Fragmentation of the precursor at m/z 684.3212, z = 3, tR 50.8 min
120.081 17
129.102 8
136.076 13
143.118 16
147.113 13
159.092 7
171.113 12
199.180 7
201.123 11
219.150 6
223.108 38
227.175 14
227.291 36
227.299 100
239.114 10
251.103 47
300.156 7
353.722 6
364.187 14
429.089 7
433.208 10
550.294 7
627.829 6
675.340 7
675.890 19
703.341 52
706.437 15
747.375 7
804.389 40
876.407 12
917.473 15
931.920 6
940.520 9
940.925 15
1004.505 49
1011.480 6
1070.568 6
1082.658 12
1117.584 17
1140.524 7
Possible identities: {"AVEVEWDYSPQREWEK": "65%", "something unlisted": "35%"}
Observed mass: 2049.942 Da
What each peak is: 223.11 is y3-NH3^2, 143.12 is a2, 940.93 is y14^2, 147.11 is y1, 136.08 is imm(Y), 876.41 is y13^2, 171.11 is b2, 129.10 is y1-H2O, 300.16 is b3, 159.09 is imm(W), 747.38 is y5, 931.92 is y14-H2O^2

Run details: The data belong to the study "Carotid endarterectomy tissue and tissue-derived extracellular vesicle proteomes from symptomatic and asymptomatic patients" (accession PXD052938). Source organism: Homo sapiens. Protease for the digest: trypsin. Tandem mass spectra were obtained on Orbitrap Exploris 480 by means of HCD fragmentation.